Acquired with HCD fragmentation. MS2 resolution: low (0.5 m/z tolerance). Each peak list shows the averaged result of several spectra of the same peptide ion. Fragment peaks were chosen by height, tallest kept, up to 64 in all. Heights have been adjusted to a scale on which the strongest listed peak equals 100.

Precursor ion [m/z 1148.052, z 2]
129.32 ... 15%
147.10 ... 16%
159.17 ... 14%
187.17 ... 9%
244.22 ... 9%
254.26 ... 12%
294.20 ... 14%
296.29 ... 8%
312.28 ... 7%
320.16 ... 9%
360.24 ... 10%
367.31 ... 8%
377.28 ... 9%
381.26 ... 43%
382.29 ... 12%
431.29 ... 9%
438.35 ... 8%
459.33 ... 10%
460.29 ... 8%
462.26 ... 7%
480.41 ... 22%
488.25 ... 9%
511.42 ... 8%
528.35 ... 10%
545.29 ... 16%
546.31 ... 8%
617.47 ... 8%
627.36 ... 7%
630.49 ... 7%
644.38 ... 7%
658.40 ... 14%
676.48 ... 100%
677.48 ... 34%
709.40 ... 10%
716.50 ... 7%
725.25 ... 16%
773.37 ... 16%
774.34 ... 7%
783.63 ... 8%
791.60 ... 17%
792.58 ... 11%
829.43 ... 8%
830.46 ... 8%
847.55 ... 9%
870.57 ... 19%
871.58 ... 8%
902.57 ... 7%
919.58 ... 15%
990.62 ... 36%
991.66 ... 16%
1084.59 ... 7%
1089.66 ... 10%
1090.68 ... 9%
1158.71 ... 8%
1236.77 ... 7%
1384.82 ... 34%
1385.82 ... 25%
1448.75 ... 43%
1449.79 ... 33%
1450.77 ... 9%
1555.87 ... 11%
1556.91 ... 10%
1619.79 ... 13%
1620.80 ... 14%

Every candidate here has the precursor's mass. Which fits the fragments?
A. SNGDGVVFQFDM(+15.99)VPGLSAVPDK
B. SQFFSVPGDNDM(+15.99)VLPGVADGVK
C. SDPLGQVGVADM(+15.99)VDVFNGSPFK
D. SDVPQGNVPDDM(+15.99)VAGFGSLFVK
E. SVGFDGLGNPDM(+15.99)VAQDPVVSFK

E

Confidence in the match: confident, 99%
Fragment assignments: 147.10 (y1), 294.20 (y2), 381.26 (y3), 480.41 (y4), 791.60 (y7), 919.58 (y8), 990.62 (y9), 1089.66 (y10), 1236.77 (y11), 1448.75 (y13), 725.25 (y13^2), 187.17 (b2), 244.22 (b3), 847.55 (b9), 462.26 (y4-H2O), 902.57 (y8-NH3), 488.25 (b5-H2O), 545.29 (b6-H2O), 658.40 (b7-H2O), 829.43 (b9-H2O), 830.46 (b9-NH3), 159.17 (a2), 676.48 (y6 or b7), 1619.79 (b16 or y15), 382.29 (y3 iso1), 792.58 (y7 iso1), 991.66 (y9 iso1), 1449.79 (y13 iso1)